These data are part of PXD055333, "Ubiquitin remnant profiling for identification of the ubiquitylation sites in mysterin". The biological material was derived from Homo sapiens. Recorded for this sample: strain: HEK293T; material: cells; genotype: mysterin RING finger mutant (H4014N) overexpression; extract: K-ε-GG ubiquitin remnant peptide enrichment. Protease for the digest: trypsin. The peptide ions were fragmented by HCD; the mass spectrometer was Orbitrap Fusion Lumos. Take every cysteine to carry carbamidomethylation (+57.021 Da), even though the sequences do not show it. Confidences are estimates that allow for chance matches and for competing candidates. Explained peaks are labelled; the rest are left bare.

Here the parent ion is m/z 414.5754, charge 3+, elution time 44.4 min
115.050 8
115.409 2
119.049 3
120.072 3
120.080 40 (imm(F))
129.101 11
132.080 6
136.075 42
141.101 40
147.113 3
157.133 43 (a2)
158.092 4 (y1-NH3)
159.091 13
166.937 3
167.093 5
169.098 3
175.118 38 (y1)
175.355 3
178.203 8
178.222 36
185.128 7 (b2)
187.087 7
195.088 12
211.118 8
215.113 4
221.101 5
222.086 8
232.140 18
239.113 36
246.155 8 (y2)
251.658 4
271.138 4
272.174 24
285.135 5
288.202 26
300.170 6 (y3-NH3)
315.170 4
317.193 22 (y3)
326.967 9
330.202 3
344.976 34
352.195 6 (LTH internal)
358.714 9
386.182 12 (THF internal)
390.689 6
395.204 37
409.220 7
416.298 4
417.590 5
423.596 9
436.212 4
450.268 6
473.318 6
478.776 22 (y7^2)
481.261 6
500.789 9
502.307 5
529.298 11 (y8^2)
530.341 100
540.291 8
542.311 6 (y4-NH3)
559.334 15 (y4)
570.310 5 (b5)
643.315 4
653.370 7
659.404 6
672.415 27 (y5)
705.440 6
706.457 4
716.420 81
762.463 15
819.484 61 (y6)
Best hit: ALTHFLK(+114.04)AAR (99%)
Mods: a diglycine remnant of ubiquitin on K7; Elemental formula: C56H92N18O14; Precursor error: +0.3 ppm; Backbone bonds with an ion: 8 of 9; Protein's organism: Homo sapiens; Order taken from the database: A1-L2